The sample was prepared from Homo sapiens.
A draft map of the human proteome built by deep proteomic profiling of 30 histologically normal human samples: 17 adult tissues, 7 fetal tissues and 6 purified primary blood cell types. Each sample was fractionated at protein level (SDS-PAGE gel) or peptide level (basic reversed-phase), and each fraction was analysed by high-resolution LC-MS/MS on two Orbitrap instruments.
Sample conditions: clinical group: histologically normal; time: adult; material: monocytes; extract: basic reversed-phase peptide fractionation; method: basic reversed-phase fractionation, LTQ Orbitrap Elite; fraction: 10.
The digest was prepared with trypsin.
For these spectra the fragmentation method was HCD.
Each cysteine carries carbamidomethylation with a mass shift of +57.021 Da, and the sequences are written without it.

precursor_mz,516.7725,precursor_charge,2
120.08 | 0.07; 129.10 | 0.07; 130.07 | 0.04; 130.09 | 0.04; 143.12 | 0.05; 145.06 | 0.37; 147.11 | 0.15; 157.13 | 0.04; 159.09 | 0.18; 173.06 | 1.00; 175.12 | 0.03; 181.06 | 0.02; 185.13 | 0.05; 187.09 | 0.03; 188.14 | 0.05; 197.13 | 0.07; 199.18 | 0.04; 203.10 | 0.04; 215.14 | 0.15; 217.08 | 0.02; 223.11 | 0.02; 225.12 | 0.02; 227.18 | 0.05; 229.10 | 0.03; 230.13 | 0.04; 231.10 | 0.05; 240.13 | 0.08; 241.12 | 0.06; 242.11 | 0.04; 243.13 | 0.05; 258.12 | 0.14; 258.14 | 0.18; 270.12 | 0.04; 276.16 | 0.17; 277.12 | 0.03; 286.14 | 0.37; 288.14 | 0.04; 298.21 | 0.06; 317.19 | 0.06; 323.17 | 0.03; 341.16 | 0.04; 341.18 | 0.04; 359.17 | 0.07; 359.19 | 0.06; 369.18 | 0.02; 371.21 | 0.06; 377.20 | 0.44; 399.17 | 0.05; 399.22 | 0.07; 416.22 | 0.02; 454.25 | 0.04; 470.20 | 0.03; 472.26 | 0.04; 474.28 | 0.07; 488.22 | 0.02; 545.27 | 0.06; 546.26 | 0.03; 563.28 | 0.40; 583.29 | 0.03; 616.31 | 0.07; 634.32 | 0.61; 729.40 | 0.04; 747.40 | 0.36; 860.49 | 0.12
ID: [Carbamyl]-ELLAWTEK
Confidence: firm
Modified residues: carbamylation on the N-terminus
Molecular formula: C47H73N11O15
Calculated mass: 1031.5288 Da
Error: +1.6 ppm
Backbone bonds with an ion: 7 of 7
Precursor neutral mass: 1031.530 Da
Order taken from the database: none
Assigned peaks:
120.08 | 0.07 ?; 129.10 | 0.07 y_1-H2O; 130.07 | 0.04 ?; 130.09 | 0.04 y_1-NH3; 143.12 | 0.05 ?; 145.06 | 0.37 a_1; 147.11 | 0.15 y_1; 157.13 | 0.04 internal-LA-CO; 159.09 | 0.18 immonium W; 173.06 | 1.00 b_1; 175.12 | 0.03 ?; 181.06 | 0.02 ?; 185.13 | 0.05 internal-LA; 187.09 | 0.03 ?; 188.14 | 0.05 ?; 197.13 | 0.07 ?; 199.18 | 0.04 internal-LL-CO; 203.10 | 0.04 internal-TE-CO; 215.14 | 0.15 ?; 217.08 | 0.02 ?; 223.11 | 0.02 ?; 225.12 | 0.02 ?; 227.18 | 0.05 internal-LL; 229.10 | 0.03 ?; 230.13 | 0.04 internal-AW-CO; 231.10 | 0.05 internal-TE; 240.13 | 0.08 ?; 241.12 | 0.06 ?; 242.11 | 0.04 ?; 243.13 | 0.05 ?; 258.12 | 0.14 internal-AW; 258.14 | 0.18 a_2; 270.12 | 0.04 internal-WT-H2O; 276.16 | 0.17 y_2; 277.12 | 0.03 ?; 286.14 | 0.37 b_2; 288.14 | 0.04 internal-WT; 298.21 | 0.06 internal-LLA; 317.19 | 0.06 ?; 323.17 | 0.03 ?; 341.16 | 0.04 internal-AWT-H2O; 341.18 | 0.04 ?; 359.17 | 0.07 internal-AWT; 359.19 | 0.06 y_3-H2O; 369.18 | 0.02 ?; 371.21 | 0.06 internal-LAW; 377.20 | 0.44 y_3; 399.17 | 0.05 ?; 399.22 | 0.07 b_3; 416.22 | 0.02 ?; 454.25 | 0.04 ?; 470.20 | 0.03 ?; 472.26 | 0.04 internal-LAWT; 474.28 | 0.07 ?; 488.22 | 0.02 internal-AWTE; 545.27 | 0.06 y_4-H2O; 546.26 | 0.03 y_4-NH3; 563.28 | 0.40 y_4; 583.29 | 0.03 ?; 616.31 | 0.07 y_5-H2O; 634.32 | 0.61 y_5; 729.40 | 0.04 y_6-H2O; 747.40 | 0.36 y_6; 860.49 | 0.12 y_7